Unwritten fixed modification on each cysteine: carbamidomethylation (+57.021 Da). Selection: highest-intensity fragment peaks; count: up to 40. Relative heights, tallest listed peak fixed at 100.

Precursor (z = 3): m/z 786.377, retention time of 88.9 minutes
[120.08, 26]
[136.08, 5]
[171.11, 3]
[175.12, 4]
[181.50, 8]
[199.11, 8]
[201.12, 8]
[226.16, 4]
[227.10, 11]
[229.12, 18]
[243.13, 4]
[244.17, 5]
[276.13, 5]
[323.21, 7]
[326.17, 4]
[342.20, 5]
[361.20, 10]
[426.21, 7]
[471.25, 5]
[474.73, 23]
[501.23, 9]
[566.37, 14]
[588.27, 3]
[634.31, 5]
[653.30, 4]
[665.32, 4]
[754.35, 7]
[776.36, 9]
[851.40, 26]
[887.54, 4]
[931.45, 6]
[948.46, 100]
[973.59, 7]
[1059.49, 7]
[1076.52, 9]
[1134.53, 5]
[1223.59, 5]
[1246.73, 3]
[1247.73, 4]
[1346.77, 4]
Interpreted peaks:
y1: 175.12
y2: 361.20
y4: 653.30
y5: 754.35
y6: 851.40
y6++: 426.21
y7: 948.46
y7++: 474.73
y8: 1076.52
y9: 1223.59
b2: 229.12
b3: 342.20
b4: 471.25
b5: 634.31
b11: 1134.53
y8-NH3: 1059.49
a2: 201.12
internal PT-CO: 171.11
internal PT: 199.11
internal EI: 243.13
internal FQ: 276.13
internal PTSSGA: 501.23
internal PPTYE: 588.27
immonium F: 120.08
immonium Y: 136.08
Likeliest peptide: VEIEYPTSSGAFQPPTYEWR
Confidence in the match: secure
Formula: C109H153N25O34
Theoretical neutral mass: 2356.1012 Da
Intensity explained: 77%
Backbone bonds with an ion: 12 of 19
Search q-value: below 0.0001
From protein: Inner membrane complex protein 24 (TGME49_258470, A0A125YLP9)
Location: 203-222
Species: Toxoplasma gondii
Residues whose order the peaks leave open: V1-E2, P6-A11, Y17-E18

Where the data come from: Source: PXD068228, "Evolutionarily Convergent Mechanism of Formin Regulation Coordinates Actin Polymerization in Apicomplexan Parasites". Biological source: Toxoplasma gondii ME49. Sample details: strain: ME49; extract: in-gel tryptic digest. The digest was prepared with trypsin. MS instrument: Orbitrap Eclipse.